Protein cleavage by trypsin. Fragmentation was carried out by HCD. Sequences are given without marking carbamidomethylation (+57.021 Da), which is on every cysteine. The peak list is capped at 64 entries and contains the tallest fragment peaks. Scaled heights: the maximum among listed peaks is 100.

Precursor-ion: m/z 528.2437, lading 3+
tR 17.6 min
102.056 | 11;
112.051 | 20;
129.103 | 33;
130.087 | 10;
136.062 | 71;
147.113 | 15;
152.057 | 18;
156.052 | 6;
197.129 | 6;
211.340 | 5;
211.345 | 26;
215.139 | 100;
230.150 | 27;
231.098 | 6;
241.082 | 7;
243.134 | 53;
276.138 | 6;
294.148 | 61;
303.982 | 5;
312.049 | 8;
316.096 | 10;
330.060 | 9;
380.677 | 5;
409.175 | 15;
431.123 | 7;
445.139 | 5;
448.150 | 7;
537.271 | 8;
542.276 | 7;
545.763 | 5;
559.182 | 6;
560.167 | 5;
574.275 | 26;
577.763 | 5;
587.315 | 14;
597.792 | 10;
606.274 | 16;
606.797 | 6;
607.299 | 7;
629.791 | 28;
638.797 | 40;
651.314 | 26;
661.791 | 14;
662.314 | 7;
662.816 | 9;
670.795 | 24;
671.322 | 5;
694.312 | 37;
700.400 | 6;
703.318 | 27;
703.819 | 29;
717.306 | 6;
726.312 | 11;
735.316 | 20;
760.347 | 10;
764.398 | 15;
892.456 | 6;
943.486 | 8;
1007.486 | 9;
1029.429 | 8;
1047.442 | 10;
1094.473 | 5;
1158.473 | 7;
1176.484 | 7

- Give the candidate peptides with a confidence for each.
  #1 IEEGM[Oxidation]DQINKDM[Oxidation]K (secure, 99%)

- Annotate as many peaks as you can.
  102.056 imm E, 129.103 y_1-H2O, 130.087 y_1-NH3, 147.113 y_1, 215.139 a_2, 230.150 y_2-CH4SO, 243.134 b_2, 276.138 y_2-H2O, 294.148 y_2, 409.175 y_3, 448.150 internal GM[Oxidation]DQ, 537.271 y_4, 545.763 y_9-CH4SO²⁺, 574.275 y_10-CH4SO²⁺, 577.763 y_9²⁺, 587.315 y_5-CH4SO, 606.274 y_10²⁺, 638.797 y_11-CH4SO²⁺, 651.314 y_5, 661.791 y_11-H2O²⁺, 670.795 y_11²⁺, 700.400 y_6-CH4SO, 703.318 y_12-CH4SO²⁺, 703.819 y_12-CH4SO²⁺ M+1, 726.312 y_12-H2O²⁺, 735.316 y_12²⁺, 764.398 y_6, 892.456 y_7, 943.486 y_8-CH4SO, 1007.486 y_8, 1029.429 b_9-NH3

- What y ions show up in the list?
  y1, y2, y3, y4, y5, y6, y7, y8, y9, y10, y11 and y12.

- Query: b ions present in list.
  b2.

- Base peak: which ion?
  m/z 215.139, ion a_2, the first 2 residues (IE), charge 1+, minus CO.